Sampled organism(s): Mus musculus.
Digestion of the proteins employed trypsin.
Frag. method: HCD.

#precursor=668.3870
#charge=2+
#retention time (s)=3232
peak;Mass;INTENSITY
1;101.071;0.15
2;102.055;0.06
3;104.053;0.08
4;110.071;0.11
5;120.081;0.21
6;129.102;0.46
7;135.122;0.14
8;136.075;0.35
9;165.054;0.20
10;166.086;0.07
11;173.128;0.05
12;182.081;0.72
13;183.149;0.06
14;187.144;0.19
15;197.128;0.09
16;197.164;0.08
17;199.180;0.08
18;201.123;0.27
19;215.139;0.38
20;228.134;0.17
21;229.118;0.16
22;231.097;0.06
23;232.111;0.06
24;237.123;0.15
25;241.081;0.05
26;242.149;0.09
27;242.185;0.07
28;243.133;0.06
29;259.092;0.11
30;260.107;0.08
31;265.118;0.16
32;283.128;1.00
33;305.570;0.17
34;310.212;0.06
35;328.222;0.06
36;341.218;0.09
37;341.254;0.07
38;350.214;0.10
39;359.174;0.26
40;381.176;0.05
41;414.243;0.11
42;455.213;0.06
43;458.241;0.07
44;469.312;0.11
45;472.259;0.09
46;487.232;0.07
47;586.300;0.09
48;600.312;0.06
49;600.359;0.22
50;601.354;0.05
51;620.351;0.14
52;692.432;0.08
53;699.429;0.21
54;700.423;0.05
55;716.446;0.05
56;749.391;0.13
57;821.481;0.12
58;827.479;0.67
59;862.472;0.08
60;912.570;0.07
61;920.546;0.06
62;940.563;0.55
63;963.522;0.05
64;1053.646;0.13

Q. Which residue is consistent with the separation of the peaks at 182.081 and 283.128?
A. Delta = 101.047; match: threonine (T) (residue mass 101.048).

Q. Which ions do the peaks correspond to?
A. 101.071 -> imm Q | 104.053 -> imm M | 136.075 -> imm Y | 182.081 -> y(1) | 187.144 -> int. IT-CO | 197.128 -> int. IT-H2O | 215.139 -> int. IT | 228.134 -> int. VQ | 242.149 -> int. QI | 242.185 -> b(2) | 260.107 -> int. GAM | 265.118 -> y(2)-H2O | 283.128 -> y(2) | 310.212 -> int. IIT-H2O | 328.222 -> int. IIT | 341.218 -> int. VQI | 341.254 -> b(3) | 350.214 -> b(7)++ | 359.174 -> int. MVQ | 414.243 -> b(8)++ | 469.312 -> b(5) | 472.259 -> int. MVQI | 827.479 -> b(8) | 912.570 -> a(9) | 940.563 -> b(9) | 1053.646 -> b(10)

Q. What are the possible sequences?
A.
1) KIVGAMVQIITY (prob. 99%)

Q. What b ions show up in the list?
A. b2, b3, b5, b7, b8, b9 and b10.